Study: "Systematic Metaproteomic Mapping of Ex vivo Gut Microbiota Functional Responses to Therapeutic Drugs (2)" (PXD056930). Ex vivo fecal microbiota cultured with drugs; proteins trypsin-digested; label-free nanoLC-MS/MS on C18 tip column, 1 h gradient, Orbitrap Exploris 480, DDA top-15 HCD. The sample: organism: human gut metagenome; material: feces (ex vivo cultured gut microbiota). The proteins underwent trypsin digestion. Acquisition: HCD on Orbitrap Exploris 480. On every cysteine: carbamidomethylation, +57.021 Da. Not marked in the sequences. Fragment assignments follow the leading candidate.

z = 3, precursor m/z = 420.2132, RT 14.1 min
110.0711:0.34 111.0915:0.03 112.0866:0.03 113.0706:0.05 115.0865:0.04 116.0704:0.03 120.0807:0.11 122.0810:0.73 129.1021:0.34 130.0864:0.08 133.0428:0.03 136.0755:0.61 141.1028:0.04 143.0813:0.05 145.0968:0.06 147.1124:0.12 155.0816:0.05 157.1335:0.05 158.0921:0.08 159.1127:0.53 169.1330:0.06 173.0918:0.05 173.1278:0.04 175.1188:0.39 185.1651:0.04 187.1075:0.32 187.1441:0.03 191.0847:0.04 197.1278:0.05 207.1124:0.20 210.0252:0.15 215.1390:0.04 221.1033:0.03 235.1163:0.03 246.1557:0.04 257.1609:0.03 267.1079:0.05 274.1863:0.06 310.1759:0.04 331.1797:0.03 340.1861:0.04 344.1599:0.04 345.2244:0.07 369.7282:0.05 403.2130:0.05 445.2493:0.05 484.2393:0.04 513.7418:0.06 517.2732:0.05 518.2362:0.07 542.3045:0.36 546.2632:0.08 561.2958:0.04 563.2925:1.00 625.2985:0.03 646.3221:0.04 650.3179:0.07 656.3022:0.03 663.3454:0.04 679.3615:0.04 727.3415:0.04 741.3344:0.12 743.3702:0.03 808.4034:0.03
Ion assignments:
| m/z | ion |
|---|---|
| 175.12 | y1 +R |
| 403.21 | y3 +MP |
| 518.24 | y4 +D |
| 646.32 | y5 +K |
| 484.24 | y8++ +TGY |
| 158.09 | y1-NH3 |
| 112.09 | R-NH3 immonium |
| 136.08 | Y immonium |
Possible peptides: {"KYTGYKDMPR": "98%"}
Precursor error: +0.1 ppm
Explained intensity: 17%
Bonds covered: 5 of 9
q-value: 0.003
Neutral mass: 1257.618 Da